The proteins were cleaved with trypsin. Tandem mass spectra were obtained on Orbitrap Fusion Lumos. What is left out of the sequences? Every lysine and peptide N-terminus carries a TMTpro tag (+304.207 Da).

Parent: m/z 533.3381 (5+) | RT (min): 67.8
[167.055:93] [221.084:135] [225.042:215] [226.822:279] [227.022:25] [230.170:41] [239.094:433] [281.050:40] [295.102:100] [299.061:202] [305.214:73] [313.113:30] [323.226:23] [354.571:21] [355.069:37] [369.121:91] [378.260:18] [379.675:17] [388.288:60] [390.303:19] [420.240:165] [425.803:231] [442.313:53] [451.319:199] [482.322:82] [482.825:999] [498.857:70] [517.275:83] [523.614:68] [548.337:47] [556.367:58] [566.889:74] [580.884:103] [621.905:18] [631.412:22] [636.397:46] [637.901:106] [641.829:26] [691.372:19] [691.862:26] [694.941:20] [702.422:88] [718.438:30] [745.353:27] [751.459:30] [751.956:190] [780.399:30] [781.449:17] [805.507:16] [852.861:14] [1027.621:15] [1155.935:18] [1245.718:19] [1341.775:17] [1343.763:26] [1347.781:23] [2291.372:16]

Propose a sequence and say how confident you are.
IKNPVVEYDLKK
Chance of being right: 99%
Alternative assignments: nothing close

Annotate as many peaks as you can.
b3 2+ (482.83); b2 2+ (425.80); y1 (451.32); y7 2+ (751.96); y5 2+ (637.90); b5 2+ (580.88); y6 2+ (702.42); whole tag (305.21); y3 2+ (498.86); y4 2+ (556.37); y2 2+ (442.31); b7 2+ (694.94); a1 (390.30); b6-NH3 2+ (621.91)

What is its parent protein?
Uncharacterized protein (Bd0498, Q6MQH0), residues 65 to 76.

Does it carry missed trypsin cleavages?
Cleavage was missed after K2 and K11, for a total of 2.

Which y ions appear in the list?
y1, y2, y3, y4, y5, y6 and y7.